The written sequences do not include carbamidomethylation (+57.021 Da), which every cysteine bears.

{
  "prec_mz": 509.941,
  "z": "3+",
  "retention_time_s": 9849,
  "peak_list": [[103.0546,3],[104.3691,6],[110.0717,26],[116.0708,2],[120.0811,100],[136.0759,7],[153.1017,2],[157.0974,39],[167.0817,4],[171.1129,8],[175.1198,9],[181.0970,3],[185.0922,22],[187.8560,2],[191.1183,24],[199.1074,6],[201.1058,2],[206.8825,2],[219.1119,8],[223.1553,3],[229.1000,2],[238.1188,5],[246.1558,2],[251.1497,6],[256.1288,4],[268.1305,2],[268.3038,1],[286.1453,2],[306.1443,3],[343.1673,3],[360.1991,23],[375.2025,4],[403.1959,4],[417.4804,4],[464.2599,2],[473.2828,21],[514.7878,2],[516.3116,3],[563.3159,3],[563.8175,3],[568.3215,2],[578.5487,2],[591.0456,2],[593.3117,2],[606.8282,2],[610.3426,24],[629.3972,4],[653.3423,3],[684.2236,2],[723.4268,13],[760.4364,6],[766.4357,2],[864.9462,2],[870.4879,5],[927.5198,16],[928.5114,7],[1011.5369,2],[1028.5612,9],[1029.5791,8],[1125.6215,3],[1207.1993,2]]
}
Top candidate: FAPSPTGFLHLGGAR (prob. 99%)
PTMs: none; Molecular formula: C71H106N20O18; Calculated mass: 1526.7994 Da; Explained intensity: 85%; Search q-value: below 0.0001; From protein: Glutamate--tRNA ligase (gltX, Q7WFA9); Measured neutral mass: 1526.801 Da; Order taken from the database: F1-A2
Annotation:
* 110.0717 = Imm-H
* 120.0811 = Imm-F
* 157.0974 = int(PS-CO)
* 167.0817 = int(PS-H2O)
* 171.1129 = int(LG)
* 175.1198 = y1
* 181.0970 = int(PT-H2O)
* 185.0922 = int(PS)
* 191.1183 = a2
* 199.1074 = int(PT)
* 201.1058 = b2-H2O
* 219.1119 = b2
* 223.1553 = int(LH-CO)
* 238.1188 = int(APS-H2O)
* 246.1558 = y2
* 251.1497 = int(LH)
* 256.1288 = int(APS)
* 286.1453 = y3-NH3
* 306.1443 = int(TGF)
* 343.1673 = y4-NH3
* 360.1991 = y4
* 375.2025 = a4
* 403.1959 = b4
* 464.2599 = y9^2
* 473.2828 = y5
* 514.7878 = y10^2
* 563.3159 = y11^2
* 563.8175 = y11^2 isotope
* 593.3117 = y6-NH3
* 606.8282 = y12^2
* 610.3426 = y6
* 653.3423 = int(PTGFLH)
* 723.4268 = y7
* 870.4879 = y8
* 927.5198 = y9
* 1011.5369 = y10-NH3
* 1028.5612 = y10
* 1125.6215 = y11

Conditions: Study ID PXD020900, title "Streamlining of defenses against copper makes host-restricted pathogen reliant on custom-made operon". The sample originates from Bordetella bronchiseptica. Sample details: material: cells; medium: Stainer-Scholte medium. Protein cleavage by trypsin. The instrument was Q Exactive.